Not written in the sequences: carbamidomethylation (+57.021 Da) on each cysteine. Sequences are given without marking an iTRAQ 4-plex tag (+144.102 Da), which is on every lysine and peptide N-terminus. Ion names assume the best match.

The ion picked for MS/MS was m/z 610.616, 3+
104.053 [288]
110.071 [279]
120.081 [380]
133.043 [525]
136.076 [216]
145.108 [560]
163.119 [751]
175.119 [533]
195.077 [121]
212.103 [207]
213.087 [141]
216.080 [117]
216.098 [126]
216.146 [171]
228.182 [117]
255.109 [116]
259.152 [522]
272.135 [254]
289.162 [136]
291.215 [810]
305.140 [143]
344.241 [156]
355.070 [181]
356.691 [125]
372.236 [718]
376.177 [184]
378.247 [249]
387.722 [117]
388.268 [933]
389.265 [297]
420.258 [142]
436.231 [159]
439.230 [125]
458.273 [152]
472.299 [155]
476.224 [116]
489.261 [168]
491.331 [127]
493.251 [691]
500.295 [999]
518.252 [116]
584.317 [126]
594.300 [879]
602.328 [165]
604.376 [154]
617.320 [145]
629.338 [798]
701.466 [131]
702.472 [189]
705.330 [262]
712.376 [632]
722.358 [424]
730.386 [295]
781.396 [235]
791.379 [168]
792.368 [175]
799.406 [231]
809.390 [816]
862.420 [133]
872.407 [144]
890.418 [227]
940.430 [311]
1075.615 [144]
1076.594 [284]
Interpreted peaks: [(104.053, "Imm-M"), (120.081, "Imm-F"), (133.043, "Imm-C(cam)"), (145.108, "intact tag"), (175.119, "y1"), (216.098, "int SQ"), (259.152, "b1"), (272.135, "y2-NH3"), (289.162, "y2"), (344.241, "a2"), (372.236, "b2"), (436.231, "y3"), (472.299, "a3"), (476.224, "y4-NH3"), (493.251, "y4"), (500.295, "b3"), (594.300, "y5"), (629.338, "b4"), (705.330, "y6-NH3"), (712.376, "b5-H2O"), (722.358, "y6"), (730.386, "b5"), (791.379, "y7-H2O"), (792.368, "y7-NH3"), (809.390, "y7"), (862.420, "a6"), (872.407, "b6-H2O"), (890.418, "b6"), (940.430, "y8")]
What it could be:
- NIQETCMSQTGFNR: 99%
PTMs: only the fixed ones
Matched intensity: 59%
Cleavages seen: 13 of 13
Protein match: Glucose-6-phosphate 1-dehydrogenase 2 (G6pd2, P97324)
Position in protein: 153-166
Species: Mus musculus
Precursor neutral mass: 1828.826 Da
Residues the ladder does not order: none

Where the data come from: The analysed material came from Mus musculus. Recorded for this sample: material: sperm; itraq mix: Cmtm4 knockout and wild type. Proteolytic enzyme: trypsin. MS/MS acquired on Q Exactive.